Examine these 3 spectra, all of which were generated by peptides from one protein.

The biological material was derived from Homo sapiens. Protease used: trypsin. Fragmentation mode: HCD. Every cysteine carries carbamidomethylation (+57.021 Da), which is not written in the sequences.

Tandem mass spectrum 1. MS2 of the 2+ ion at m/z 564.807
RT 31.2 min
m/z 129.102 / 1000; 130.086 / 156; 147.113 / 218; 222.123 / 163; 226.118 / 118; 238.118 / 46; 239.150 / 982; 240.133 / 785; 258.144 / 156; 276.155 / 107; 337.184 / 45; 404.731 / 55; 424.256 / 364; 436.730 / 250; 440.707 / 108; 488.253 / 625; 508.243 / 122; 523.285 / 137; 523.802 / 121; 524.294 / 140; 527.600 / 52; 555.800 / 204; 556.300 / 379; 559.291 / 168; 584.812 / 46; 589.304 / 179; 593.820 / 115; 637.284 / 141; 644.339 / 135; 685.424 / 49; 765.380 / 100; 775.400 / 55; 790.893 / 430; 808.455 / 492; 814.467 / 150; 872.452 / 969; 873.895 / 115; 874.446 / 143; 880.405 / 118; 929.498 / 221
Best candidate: QKPSVTPPM[Oxidation]K, 99%
Identified fragments:
m/z 129.102 / 1000 y1-H2O; 130.086 / 156 y1-NH3; 147.113 / 218 y1; 222.123 / 163 unknown; 226.118 / 118 unknown; 238.118 / 46 unknown; 239.150 / 982 b2-H2O; 240.133 / 785 b2-NH3; 258.144 / 156 unknown; 276.155 / 107 unknown; 337.184 / 45 b3-NH3; 404.731 / 55 y8-CH4SO^2+; 424.256 / 364 y4-CH4SO; 436.730 / 250 y8^2+; 440.707 / 108 unknown; 488.253 / 625 y4; 508.243 / 122 unknown; 523.285 / 137 b5-NH3; 523.802 / 121 unknown; 524.294 / 140 unknown; 527.600 / 52 unknown; 555.800 / 204 precursor-H2O^2+; 556.300 / 379 unknown; 559.291 / 168 unknown; 584.812 / 46 unknown; 589.304 / 179 y5; 593.820 / 115 unknown; 637.284 / 141 unknown; 644.339 / 135 unknown; 685.424 / 49 unknown; 765.380 / 100 unknown; 775.400 / 55 y7; 790.893 / 430 unknown; 808.455 / 492 y8-CH4SO; 814.467 / 150 unknown; 872.452 / 969 y8; 873.895 / 115 unknown; 874.446 / 143 unknown; 880.405 / 118 unknown; 929.498 / 221 unknown

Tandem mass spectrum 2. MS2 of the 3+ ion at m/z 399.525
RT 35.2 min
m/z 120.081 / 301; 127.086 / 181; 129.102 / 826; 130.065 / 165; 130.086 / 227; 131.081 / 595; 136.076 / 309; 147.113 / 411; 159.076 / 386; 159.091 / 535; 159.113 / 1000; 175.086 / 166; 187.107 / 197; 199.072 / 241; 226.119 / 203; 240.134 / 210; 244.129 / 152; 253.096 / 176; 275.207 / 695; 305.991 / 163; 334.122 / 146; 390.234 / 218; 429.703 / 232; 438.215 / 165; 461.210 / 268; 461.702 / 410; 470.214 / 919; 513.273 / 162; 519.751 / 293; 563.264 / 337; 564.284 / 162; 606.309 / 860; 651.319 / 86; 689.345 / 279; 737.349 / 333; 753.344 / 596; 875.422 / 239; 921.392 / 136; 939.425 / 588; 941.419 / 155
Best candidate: ASVWM[Oxidation]SEDKK, 99%
Identified fragments:
m/z 120.081 / 301 unknown; 127.086 / 181 unknown; 129.102 / 826 y1-H2O; 130.065 / 165 unknown; 130.086 / 227 y1-NH3; 131.081 / 595 a2; 136.076 / 309 unknown; 147.113 / 411 y1; 159.076 / 386 b2; 159.091 / 535 immonium W; 159.113 / 1000 unknown; 175.086 / 166 unknown; 187.107 / 197 y3-NH3^2+; 199.072 / 241 unknown; 226.119 / 203 unknown; 240.134 / 210 b3-H2O; 244.129 / 152 int. DK; 253.096 / 176 unknown; 275.207 / 695 y2; 305.991 / 163 unknown; 334.122 / 146 int. WM[Oxidation]; 390.234 / 218 y3; 429.703 / 232 unknown; 438.215 / 165 y7-CH4SO^2+; 461.210 / 268 y7-H2O^2+; 461.702 / 410 y7-NH3^2+; 470.214 / 919 y7^2+; 513.273 / 162 unknown; 519.751 / 293 y8^2+; 563.264 / 337 y9^2+; 564.284 / 162 unknown; 606.309 / 860 y5; 651.319 / 86 unknown; 689.345 / 279 y6-CH4SO; 737.349 / 333 unknown; 753.344 / 596 y6; 875.422 / 239 y7-CH4SO; 921.392 / 136 unknown; 939.425 / 588 y7; 941.419 / 155 unknown

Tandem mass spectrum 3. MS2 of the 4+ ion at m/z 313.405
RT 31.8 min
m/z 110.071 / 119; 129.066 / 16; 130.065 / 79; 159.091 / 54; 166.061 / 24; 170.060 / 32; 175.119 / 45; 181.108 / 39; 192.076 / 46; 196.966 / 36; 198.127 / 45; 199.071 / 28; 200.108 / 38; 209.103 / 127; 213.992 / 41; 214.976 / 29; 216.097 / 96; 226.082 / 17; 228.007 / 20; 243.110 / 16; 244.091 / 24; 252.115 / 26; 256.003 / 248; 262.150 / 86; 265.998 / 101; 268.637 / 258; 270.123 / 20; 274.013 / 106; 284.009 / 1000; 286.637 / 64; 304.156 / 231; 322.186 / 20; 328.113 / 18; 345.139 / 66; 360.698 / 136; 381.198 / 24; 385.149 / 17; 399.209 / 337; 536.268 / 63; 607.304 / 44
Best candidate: TNEWLAHHSR, 99%
Identified fragments:
m/z 110.071 / 119 immonium H; 129.066 / 16 unknown; 130.065 / 79 unknown; 159.091 / 54 immonium W; 166.061 / 24 unknown; 170.060 / 32 unknown; 175.119 / 45 y1; 181.108 / 39 int. AH-CO; 192.076 / 46 unknown; 196.966 / 36 unknown; 198.127 / 45 unknown; 199.071 / 28 b2-NH3; 200.108 / 38 y3^2+; 209.103 / 127 int. AH; 213.992 / 41 unknown; 214.976 / 29 unknown; 216.097 / 96 b2; 226.082 / 17 int. NE-H2O; 228.007 / 20 unknown; 243.110 / 16 unknown; 244.091 / 24 int. NE; 252.115 / 26 unknown; 256.003 / 248 unknown; 262.150 / 86 y2; 265.998 / 101 unknown; 268.637 / 258 y4^2+; 270.123 / 20 unknown; 274.013 / 106 unknown; 284.009 / 1000 unknown; 286.637 / 64 unknown; 304.156 / 231 y5^2+; 322.186 / 20 int. LAH; 328.113 / 18 b3-NH3; 345.139 / 66 b3; 360.698 / 136 y6^2+; 381.198 / 24 y3-H2O; 385.149 / 17 unknown; 399.209 / 337 y3; 536.268 / 63 y4; 607.304 / 44 y5

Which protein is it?
Serine-rich single-pass membrane protein 1 (SSMEM1, Q8WWF3).

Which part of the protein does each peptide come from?
ASVWMSEDKK (58-67), TNEWLAHHSR (206-215), QKPSVTPPMK (216-225).

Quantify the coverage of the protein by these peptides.
30 of 244 residues (12%).